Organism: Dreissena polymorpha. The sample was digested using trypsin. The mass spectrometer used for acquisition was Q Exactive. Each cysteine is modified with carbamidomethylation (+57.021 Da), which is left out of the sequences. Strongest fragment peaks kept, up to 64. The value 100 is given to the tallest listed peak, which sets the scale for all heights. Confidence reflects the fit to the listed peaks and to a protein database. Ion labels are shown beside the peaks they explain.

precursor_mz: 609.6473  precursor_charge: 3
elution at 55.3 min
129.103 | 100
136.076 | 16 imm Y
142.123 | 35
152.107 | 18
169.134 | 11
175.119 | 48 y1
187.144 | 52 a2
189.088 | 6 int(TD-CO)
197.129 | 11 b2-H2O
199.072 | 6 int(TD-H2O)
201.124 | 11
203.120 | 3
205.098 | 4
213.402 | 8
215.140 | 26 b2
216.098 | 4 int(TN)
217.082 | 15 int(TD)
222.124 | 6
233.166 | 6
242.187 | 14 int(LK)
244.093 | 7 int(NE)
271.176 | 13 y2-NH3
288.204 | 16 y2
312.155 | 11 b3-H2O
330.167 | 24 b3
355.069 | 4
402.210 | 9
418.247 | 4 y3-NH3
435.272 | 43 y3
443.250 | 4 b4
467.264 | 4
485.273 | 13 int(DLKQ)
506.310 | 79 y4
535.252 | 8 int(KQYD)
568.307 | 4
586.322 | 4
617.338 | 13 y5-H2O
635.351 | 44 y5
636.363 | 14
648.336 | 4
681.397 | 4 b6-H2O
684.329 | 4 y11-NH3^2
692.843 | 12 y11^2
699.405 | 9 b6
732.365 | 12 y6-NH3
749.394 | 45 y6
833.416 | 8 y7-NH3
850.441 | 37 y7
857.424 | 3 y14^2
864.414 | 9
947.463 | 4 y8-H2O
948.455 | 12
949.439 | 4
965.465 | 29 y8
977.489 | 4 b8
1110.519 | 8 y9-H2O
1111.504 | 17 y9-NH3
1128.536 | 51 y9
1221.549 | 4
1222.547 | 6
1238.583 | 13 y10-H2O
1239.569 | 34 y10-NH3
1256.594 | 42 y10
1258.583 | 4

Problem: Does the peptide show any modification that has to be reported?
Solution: No, none.

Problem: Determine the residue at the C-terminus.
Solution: That is arginine (R).

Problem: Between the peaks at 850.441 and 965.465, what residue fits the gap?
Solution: It works out to 115.024, which fits aspartate (D) (residue mass 115.027).

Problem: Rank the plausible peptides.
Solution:
1. LTDLKQYDTNEAFLR - 99%

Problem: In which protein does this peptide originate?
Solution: Alpha-1,4 glucan phosphorylase (DPMN_089197, A0A9D4KVI1), residues 438 to 452 (other genes whose proteins hold it: 1).